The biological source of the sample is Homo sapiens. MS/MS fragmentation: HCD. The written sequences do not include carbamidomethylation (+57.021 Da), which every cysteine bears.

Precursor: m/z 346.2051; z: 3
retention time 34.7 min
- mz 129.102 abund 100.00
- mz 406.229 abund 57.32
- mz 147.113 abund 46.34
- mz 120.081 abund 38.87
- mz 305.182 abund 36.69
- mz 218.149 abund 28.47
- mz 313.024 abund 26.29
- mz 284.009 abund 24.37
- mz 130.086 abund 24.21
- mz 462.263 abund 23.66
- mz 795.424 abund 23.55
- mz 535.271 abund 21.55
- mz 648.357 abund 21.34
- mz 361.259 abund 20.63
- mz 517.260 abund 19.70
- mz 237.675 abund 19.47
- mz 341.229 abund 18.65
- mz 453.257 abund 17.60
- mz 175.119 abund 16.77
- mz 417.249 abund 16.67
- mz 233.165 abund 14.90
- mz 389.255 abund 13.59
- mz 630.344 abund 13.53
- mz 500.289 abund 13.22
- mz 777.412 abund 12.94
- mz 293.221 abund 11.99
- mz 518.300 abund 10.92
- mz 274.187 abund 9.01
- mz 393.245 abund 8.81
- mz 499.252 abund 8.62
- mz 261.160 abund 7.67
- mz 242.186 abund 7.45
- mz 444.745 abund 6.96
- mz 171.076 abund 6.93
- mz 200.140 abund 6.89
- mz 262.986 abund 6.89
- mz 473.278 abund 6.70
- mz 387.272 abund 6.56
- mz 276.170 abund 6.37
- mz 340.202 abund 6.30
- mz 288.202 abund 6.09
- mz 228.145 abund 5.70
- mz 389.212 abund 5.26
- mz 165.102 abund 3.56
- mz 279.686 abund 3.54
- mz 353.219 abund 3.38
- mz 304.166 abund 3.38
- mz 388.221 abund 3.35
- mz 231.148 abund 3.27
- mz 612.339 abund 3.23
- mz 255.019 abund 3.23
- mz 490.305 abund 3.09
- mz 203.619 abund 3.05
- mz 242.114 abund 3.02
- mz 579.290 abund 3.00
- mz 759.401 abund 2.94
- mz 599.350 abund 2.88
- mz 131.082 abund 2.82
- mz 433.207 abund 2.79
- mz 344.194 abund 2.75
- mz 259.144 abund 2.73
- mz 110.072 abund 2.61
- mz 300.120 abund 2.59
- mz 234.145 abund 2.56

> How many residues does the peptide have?
The peptide has 9 residues.

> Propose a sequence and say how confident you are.
IKFLETSAK 99%

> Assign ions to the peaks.
| m/z | ion |
|---|---|
| 120.081 | imm F |
| 129.102 | y1-H2O |
| 130.086 | y1-NH3 |
| 147.113 | y1 |
| 200.140 | y2-H2O |
| 203.619 | y4++ |
| 218.149 | y2 |
| 233.165 | FL-CO internal |
| 242.186 | b2 |
| 261.160 | FL internal |
| 276.170 | KF internal |
| 305.182 | y3 |
| 340.202 | prec-H2O+++ |
| 361.259 | a3 |
| 388.221 | y4-H2O |
| 389.212 | y7-H2O++ |
| 389.255 | b3 |
| 406.229 | y4 |
| 453.257 | y8-H2O++ |
| 462.263 | y8++ |
| 517.260 | y5-H2O |
| 518.300 | KFLE internal |
| 535.271 | y5 |
| 630.344 | y6-H2O |
| 648.357 | y6 |
| 777.412 | y7-H2O |
| 795.424 | y7 |

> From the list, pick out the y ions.
y1, y2, y3, y4, y5, y6, y7 and y8.

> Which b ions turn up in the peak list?
b2 and b3.

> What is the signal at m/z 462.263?
The peak at m/z 462.263 belongs to y8++, i.e. the last 8 residues (KFLETSAK), charge 2+.